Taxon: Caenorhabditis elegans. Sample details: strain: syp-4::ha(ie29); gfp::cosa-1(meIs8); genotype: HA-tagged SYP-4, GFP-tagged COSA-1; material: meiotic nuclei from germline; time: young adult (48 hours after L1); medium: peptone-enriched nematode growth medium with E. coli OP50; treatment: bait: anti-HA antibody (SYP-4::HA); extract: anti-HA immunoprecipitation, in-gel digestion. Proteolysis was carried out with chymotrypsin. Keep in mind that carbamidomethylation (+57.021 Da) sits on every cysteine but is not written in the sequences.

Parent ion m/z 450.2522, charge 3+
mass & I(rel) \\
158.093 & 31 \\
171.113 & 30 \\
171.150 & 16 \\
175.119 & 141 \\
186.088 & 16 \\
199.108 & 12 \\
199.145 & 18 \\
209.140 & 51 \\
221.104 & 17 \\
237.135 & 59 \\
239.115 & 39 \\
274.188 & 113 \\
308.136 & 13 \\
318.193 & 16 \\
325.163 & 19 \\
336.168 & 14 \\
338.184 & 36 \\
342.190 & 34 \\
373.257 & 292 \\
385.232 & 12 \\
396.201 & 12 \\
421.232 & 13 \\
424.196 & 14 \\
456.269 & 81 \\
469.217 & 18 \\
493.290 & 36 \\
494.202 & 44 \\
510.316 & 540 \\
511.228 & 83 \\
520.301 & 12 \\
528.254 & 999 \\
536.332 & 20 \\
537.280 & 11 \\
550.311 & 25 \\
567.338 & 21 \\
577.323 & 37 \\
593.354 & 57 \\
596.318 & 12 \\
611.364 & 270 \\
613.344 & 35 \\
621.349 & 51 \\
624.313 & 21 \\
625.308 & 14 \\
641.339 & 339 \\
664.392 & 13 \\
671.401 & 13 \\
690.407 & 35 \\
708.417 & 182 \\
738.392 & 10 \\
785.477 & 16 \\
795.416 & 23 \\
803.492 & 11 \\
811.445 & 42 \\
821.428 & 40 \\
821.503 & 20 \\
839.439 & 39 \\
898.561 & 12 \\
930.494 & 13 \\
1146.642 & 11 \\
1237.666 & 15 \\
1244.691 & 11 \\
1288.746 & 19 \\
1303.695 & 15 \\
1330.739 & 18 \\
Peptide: NARADLPTHVVR
Conf.: 0.99
Competing matches: none in contention
Mods: none
Molecular formula: C57H97N21O17
Source protein: Probable citrate synthase, mitochondrial (cts-1, P34575)
Protein's organism: Caenorhabditis elegans
Peptide ends: one end was not made by the enzyme
Peak annotations: a2 158.09, int. PT-CO 171.11, int. VV-CO 171.15, y1 175.12, b2 186.09, int. PT 199.11, int. VV 199.15, int. HV-CO 209.14, int. TH-H2O 221.10, int. HV 237.14, int. TH 239.12, y2 274.19, b3-NH3 325.16, int. PTH 336.17, int. THV 338.18, b3 342.19, y3 373.26, b4-NH3 396.20, y4-NH3 493.29, y4 510.32, b5-NH3 511.23, b5 528.25, y5-H2O 593.35, y5 611.36, a6 613.34, b6-NH3 624.31, b6 641.34, y6-H2O 690.41, y6 708.42, b7 738.39, y7-H2O 803.49, a8 811.45, b8-H2O 821.43, y7 821.50, b8 839.44, y10-NH3 1146.64